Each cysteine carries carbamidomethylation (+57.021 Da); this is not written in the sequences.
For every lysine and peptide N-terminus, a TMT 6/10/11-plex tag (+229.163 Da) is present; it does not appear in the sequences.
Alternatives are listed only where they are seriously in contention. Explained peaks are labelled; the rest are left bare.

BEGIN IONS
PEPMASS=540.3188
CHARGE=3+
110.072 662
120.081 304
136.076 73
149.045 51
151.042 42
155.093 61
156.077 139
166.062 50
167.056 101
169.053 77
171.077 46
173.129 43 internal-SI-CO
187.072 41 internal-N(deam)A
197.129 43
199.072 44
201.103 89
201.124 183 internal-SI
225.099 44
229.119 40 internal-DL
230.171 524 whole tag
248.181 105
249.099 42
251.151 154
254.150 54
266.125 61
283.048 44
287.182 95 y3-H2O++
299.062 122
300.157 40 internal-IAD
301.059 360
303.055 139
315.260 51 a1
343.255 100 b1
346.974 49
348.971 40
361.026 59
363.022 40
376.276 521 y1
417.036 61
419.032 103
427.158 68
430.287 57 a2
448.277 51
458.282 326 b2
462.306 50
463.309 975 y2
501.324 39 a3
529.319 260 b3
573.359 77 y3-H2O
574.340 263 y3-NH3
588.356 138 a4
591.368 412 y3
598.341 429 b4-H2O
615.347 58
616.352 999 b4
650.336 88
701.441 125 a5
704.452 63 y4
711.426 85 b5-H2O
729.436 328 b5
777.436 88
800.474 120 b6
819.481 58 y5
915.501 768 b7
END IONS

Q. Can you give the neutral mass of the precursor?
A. 1617.935 Da, i.e. (m/z − 1.00728) × 3.

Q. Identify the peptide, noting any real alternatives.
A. LN(deam)ASIADLQSK
Estimated probability: 99%
Runners-up: -

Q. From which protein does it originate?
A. Laminin subunit alpha-5 (Lama5, Q61001), residues 2210 to 2220.